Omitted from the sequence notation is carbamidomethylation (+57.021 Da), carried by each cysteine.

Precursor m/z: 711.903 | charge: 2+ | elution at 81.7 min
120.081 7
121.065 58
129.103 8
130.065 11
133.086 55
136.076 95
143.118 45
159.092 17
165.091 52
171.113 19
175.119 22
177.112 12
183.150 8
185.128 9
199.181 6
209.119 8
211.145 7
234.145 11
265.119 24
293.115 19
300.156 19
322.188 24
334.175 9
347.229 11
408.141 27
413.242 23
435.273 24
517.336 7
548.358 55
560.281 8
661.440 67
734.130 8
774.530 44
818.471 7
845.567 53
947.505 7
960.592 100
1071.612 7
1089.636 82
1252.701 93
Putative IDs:
  AVYEDALILLFR	0.99
Mods: none | Calculated monoisotopic mass: 1421.7919 Da | Matched intensity: 74% | Cleavages seen: 10 of 11 | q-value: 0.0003 | Neutral mass: 1421.791 Da | Order not fixed by the main ion series: A1-V2
Fragment annotation: y1 +R = 175.12; y2 +F = 322.19; y3 +L = 435.27; y4 +L = 548.36; y5 +I = 661.44; y6 +L = 774.53; y7 +A = 845.57; y8 +D = 960.59; y9 +E = 1089.64; y10 +Y = 1252.70; b2 +AV = 171.11; b3 +Y = 334.18; a2 = 143.12; internal-AL = 185.13; internal-YE-CO = 265.12; internal-YE = 293.12; internal-DAL = 300.16; internal-YED = 408.14; internal-DALI = 413.24; Imm-F = 120.08; Imm-Y = 136.08

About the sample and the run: Proteins were cut into peptides with trypsin. Fragmentation was carried out by HCD, with Q Exactive as the instrument.